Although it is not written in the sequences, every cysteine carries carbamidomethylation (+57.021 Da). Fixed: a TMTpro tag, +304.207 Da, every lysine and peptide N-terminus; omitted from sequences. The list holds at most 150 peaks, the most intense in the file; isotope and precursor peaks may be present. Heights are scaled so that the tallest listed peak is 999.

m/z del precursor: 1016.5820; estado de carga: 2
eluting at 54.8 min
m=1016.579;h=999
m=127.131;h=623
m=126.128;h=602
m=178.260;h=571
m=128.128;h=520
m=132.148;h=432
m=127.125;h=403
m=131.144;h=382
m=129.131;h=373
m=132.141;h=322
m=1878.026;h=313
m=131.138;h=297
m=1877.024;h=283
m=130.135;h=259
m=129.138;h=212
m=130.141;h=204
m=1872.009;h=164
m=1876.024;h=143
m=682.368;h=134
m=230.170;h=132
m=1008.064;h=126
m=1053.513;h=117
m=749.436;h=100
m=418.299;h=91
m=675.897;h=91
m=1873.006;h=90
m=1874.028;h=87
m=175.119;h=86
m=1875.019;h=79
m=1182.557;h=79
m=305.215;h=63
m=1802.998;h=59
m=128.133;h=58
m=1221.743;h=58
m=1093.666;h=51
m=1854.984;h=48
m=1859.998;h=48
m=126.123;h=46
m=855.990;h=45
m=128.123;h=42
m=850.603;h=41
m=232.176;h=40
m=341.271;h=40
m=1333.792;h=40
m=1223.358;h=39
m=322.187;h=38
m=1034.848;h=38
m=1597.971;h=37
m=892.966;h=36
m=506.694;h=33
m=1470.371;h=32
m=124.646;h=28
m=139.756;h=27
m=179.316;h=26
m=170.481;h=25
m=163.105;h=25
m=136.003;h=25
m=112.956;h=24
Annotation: 175.119 y1, 322.187 y2, 682.368 y5, 1053.513 y8, 1182.557 y9, 418.299 b1, 850.603 b2, 1221.743 b5, 675.897 b6^2+, 749.436 b7^2+, 855.990 b9^2+, 1008.064 prec-NH3^2+, 1016.579 prec^2+, 305.215 cleaved tag, 126.123 reporter, 126.128 reporter, 127.125 reporter, 127.131 reporter, 128.123 reporter, 128.128 reporter, 128.133 reporter, 129.131 reporter, 129.138 reporter, 130.135 reporter, 130.141 reporter, 131.138 reporter, 131.144 reporter, 132.141 reporter, 132.148 reporter
Putative peptide: LKENQEFVNFR [0.99]
Bonds covered: 8 of 10 | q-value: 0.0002 | Protein match: Protein NipSnap homolog 2 (Nipsnap2, O55126) | Order not fixed by the main ion series: N4-Q5, V8-N9

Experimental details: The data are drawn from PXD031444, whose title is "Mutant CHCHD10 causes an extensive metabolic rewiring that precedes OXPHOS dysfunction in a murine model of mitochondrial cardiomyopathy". Sample from Mus musculus. The study asks how mutant CHCHD10 drives metabolic rewiring and the mitochondrial integrated stress response in the heart before bioenergetic failure. Heart tissue from CHCHD10 knock-in mutant mice and wild-type controls was profiled by proteomics. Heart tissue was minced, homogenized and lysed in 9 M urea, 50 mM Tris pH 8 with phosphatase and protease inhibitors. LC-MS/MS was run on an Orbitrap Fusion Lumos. Enzyme: trypsin. For these measurements the instrument was Orbitrap Fusion Lumos and fragmentation was done by HCD.